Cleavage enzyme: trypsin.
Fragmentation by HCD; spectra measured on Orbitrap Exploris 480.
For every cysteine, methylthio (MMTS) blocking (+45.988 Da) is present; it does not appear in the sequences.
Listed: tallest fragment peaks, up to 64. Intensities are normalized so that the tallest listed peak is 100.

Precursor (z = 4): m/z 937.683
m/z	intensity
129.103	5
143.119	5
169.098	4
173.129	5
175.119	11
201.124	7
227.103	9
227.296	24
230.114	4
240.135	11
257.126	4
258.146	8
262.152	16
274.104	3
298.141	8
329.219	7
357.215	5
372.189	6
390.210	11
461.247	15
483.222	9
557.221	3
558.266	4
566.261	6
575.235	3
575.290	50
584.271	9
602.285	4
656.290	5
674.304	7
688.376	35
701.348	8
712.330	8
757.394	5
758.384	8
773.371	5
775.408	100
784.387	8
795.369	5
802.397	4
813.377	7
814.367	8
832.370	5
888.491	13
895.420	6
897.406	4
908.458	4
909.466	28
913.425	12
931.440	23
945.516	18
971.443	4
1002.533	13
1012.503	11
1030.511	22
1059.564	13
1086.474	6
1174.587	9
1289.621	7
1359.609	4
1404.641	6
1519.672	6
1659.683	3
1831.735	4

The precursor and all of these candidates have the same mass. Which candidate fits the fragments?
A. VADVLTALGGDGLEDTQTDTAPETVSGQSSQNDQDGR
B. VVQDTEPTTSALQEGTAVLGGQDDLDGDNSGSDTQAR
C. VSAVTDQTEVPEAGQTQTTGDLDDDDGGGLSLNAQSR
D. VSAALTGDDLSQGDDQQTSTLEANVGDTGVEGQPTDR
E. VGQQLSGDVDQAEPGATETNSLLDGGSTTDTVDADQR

Best fit: C

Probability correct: 99%
What each peak is: 175.119 (y(1) +R) | 262.152 (y(2) +S) | 390.210 (y(3) +Q) | 461.247 (y(4) +A) | 575.290 (y(5) +N) | 688.376 (y(6) +L) | 775.408 (y(7) +S) | 888.491 (y(8) +L) | 945.516 (y(9) +G) | 1002.533 (y(10) +G) | 1059.564 (y(11) +G) | 1174.587 (y(12) +D) | 1289.621 (y(13) +D) | 1404.641 (y(14) +D) | 1519.672 (y(15) +D) | 1359.609 (y(27)^2) | 258.146 (b(3) +VSA) | 357.215 (b(4) +V) | 701.348 (b(7) +TDQ) | 802.397 (b(8) +T) | 931.440 (b(9) +E) | 1030.511 (b(10) +V) | 558.266 (y(5)-NH3) | 757.394 (y(7)-H2O) | 758.384 (y(7)-NH3) | 169.098 (b(2)-H2O) | 240.135 (b(3)-H2O) | 784.387 (b(8)-H2O) | 913.425 (b(9)-H2O) | 1012.503 (b(10)-H2O) | 329.219 (a(4)) | 173.129 (VT-CO internal) | 201.124 (VT internal) | 227.103 (PE internal) | 230.114 (QT internal) | 257.126 (AGQ internal) | 274.104 (TGD internal) | 298.141 (PEA internal) | 483.222 (PEAGQ internal) | 584.271 (PEAGQT internal)